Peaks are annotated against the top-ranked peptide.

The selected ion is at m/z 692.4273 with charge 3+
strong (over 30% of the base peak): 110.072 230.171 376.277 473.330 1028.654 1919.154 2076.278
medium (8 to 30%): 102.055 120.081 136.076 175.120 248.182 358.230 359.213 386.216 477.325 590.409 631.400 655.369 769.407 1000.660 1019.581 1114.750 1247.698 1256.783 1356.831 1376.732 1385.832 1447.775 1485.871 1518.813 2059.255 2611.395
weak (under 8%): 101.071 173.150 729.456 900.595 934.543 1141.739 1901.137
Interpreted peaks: 376.277 y1, 477.325 y2, 590.409 y3, 934.543 y6, 359.213 b1, 900.595 b4, 1028.654 b5, 1141.739 b6, 1485.871 b9, 1000.660 a5, 101.071 imm Q, 102.055 imm E, 230.171 tag ion
Interpretation: [TMT6plex]-ELK[TMT6plex]AQLNETLTK[TMT6plex] (99%)
Formula: C84[13C]12H166N19[15N]3O27
Calculated monoisotopic mass: 2074.2606 Da
Precursor error: -0.3 ppm
From protein: Isoform 3 of Kinectin (KTN1, Q86UP2-3)
Protein positions: 1206-1217
Species: Homo sapiens
Measured neutral mass: 2074.260 Da

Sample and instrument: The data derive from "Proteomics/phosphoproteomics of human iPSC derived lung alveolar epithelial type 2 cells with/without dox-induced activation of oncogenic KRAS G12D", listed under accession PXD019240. The sample is from Homo sapiens. Experimental condition: strain: iPSC line with NKX2-1 GFP and SFTPC tdTomato reporters; material: iPSC-derived alveolar epithelial type 2 cells; genotype: doxycycline-inducible KRAS G12D in AAVS1; extract: whole proteome; tmt mix: doxycycline vs vehicle. Digestion enzyme: trypsin. Instrument of acquisition: Q Exactive HF-X. Multiply charged fragments may be listed at their singly charged m/z, since the data were charge-deconvoluted.